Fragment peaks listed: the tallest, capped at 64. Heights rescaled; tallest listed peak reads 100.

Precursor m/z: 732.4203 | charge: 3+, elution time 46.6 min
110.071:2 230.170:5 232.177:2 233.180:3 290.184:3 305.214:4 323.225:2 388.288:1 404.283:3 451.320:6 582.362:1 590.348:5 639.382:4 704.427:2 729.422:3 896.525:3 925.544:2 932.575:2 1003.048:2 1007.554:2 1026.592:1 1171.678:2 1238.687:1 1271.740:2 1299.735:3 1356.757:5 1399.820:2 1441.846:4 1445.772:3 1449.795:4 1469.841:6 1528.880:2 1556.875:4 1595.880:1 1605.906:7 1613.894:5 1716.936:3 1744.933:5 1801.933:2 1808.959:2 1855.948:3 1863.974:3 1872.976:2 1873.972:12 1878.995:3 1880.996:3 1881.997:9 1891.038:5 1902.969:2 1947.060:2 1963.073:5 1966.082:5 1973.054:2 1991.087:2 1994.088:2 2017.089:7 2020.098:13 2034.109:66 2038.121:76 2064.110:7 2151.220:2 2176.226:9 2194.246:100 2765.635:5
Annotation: cleaved tag = 305.214 | b1 = 404.283 | y1 = 451.320 | y2 = 582.362 | b3 = 590.348 | y3 = 639.382 | b4-NH3 = 729.422 | y6 = 896.525 | b6-NH3 = 925.544 | y7-NH3 = 1007.554 | b7-NH3 = 1026.592 | b8 = 1171.678 | a9 = 1271.740 | b9 = 1299.735 | b10 = 1356.757 | a11 = 1441.846 | y11 = 1449.795 | b11 = 1469.841 | a12 = 1528.880 | b12 = 1556.875 | b13-H2O = 1595.880 | y12 = 1605.906 | b13 = 1613.894 | a14 = 1716.936 | b14 = 1744.933
Rank 1: [TMTpro]-VADRPVTQQGLSGMK[TMTpro]
Match confidence: confident, 99%
Other possibilities: none in contention
Modifications: a TMTpro tag on the N-terminus and a TMTpro tag on K15 | Formula: C82[13C]14H165N23[15N]4O28S | Theoretical neutral mass: 2194.2389 Da | Precursor mass error: +0.1 ppm | Protein match: Intraflagellar transport 74 homolog (Chlamydomonas) (Ift74, F7FIM8) | Residues: 67-81

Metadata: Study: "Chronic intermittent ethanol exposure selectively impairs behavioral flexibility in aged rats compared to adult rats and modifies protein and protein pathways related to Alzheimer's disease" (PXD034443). organism=Rattus norvegicus. Experimental condition: material: hippocampus; time: aged (70 weeks old at start); tmt mix: ethanol gavage and water gavage rats; fraction: 7. Digest: trypsin. MS instrument: Q Exactive HF.